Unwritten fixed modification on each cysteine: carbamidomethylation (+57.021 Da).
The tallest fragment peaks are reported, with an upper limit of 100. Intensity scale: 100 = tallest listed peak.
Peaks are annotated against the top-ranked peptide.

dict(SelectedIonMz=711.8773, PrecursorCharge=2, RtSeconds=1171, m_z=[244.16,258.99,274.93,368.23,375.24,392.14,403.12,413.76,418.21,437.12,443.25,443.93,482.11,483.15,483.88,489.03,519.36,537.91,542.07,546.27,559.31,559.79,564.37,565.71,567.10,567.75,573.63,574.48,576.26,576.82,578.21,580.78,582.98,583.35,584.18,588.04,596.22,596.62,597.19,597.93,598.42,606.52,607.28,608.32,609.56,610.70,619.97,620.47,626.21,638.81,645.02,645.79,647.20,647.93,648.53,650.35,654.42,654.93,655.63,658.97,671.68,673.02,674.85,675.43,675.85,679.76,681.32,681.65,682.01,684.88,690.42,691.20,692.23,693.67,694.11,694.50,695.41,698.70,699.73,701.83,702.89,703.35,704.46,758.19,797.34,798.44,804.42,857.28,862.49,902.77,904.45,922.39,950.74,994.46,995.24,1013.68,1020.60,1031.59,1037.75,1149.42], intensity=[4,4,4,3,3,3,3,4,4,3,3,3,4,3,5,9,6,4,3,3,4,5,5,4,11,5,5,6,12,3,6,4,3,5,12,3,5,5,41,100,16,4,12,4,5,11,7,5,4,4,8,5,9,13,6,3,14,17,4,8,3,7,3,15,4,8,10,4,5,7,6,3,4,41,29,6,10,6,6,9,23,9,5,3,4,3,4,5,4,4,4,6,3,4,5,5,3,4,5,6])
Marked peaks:
702.89: parent-H2O++
576.26: y11++
567.10: b11++ or y11-H2O++
1031.59: b10
244.16: a3
626.21: y6
797.34: b8
392.14: y4
368.23: b4-H2O
375.24: y4-NH3
Leading candidate: ALSNPSARPHTGSK (probable, 90%)
PTMs: none | Elemental formula: C59H99N21O20 | Monoisotopic mass: 1421.7375 Da | Mass error: +1.8 ppm | Bonds covered: 3 of 13 | Precursor neutral mass: 1421.740 Da | Order not shown by the fragments: A1-S3, N4-R8, P9-H10, T11-K14

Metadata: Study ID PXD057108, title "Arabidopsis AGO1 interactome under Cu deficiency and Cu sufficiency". The sample was prepared from Arabidopsis thaliana. Experimental condition: strain: Col-0; material: seedlings; time: 12 days growth; extract: Strep-Tactin affinity purification of TST-AGO1 complexes. Protease: trypsin. The fragmentation method was CID, and the measurements were made on Orbitrap Fusion. The fragment scans are low resolution (about ±0.5 m/z).